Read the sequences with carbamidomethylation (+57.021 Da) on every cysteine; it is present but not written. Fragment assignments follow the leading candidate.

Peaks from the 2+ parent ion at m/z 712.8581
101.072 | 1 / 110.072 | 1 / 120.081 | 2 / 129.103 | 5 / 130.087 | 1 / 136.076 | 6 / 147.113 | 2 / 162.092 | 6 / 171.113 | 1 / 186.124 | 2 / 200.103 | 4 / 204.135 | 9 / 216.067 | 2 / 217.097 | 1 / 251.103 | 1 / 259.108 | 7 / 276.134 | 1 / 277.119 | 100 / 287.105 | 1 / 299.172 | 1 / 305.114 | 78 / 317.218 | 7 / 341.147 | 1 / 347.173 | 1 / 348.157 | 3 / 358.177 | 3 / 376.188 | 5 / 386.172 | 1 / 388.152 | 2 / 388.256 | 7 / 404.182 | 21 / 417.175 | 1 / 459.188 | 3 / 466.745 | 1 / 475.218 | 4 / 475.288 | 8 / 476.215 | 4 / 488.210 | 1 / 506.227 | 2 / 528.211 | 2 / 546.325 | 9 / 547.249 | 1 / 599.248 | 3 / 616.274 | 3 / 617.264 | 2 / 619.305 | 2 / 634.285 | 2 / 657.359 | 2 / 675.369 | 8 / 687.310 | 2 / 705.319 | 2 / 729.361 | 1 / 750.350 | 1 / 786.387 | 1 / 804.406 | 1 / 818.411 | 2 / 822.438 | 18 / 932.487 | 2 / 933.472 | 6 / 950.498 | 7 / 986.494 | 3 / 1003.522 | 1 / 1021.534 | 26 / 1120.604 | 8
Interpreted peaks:
- 147.113: y1+ +K
- 204.135: y2+ +G
- 317.218: y3+ +L
- 388.256: y4+ +A
- 475.288: y5+ +S
- 546.325: y6+ +A
- 675.369: y7+ +E
- 822.438: y8+ +F
- 950.498: y9+ +Q
- 1021.534: y10+ +A
- 1120.604: y11+ +V
- 305.114: b2+ +(+26)-DY
- 404.182: b3+ +V
- 475.218: b4+ +A
- 750.350: b6+ +QF
- 129.103: y1-H2O+
- 130.087: y1-NH3+
- 186.124: y2-H2O+
- 657.359: y7-H2O+
- 932.487: y9-H2O+
- 933.472: y9-NH3+
- 466.745: y9-H2O++
- 1003.522: y10-H2O+
- 287.105: b2-H2O+
- 386.172: b3-H2O+
- 277.119: a2+
- 376.188: a3+
- 171.113: internal VA
- 200.103: internal AQ
- 276.134: internal QF
- 299.172: internal VAQ
- 347.173: internal AQF
- 348.157: internal FEA
- 476.215: internal AQFE
- 101.072: Imm-Q
- 120.081: Imm-F
- 136.076: Imm-Y
Interpretation: (+26)-DYVAQFEASALGK (0.85)
Theoretical neutral mass: 1423.6983 Da
Explained intensity: 86%
Backbone bonds with an ion: 11 of 12
Precursor neutral mass: 1423.702 Da
Order not shown by the fragments: D1-Y2

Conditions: The sample material stems from Ursus arctos arctos. Sample conditions: material: blood plasma (EDTA); extract: 50K MWCO filter permeate. The digest was prepared with trypsin. The measurements used Q Exactive HF as the mass spectrometer and HCD for fragmentation.